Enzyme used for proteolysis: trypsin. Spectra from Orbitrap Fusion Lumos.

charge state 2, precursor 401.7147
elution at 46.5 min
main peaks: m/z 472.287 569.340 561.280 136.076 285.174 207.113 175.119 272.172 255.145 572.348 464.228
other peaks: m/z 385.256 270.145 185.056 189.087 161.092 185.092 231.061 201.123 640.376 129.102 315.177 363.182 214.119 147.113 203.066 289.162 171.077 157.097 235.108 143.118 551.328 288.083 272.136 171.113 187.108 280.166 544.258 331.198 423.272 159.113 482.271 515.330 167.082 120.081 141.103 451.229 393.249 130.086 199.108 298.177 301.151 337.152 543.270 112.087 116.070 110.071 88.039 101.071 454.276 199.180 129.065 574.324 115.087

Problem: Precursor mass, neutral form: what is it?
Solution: By the relation M = (m/z − 1.00728) × 2, M is 801.415 Da.

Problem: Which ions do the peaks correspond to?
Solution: 175.12 -> y1 +R | 363.18 -> y3 +MG | 464.23 -> y4 +T | 561.28 -> y5 +P | 129.07 -> b2 +GA | 543.27 -> y5-H2O | 544.26 -> y5-NH3 | 272.14 -> y5-H2O^2 | 101.07 -> a2 | 112.09 -> imm. R-NH3

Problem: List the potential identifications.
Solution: GAIPTMGR (0.98)

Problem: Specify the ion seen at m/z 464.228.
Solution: mz=464.228; ion=y4; description=the last 4 residues (TMGR), charge 1+

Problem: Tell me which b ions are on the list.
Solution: b2.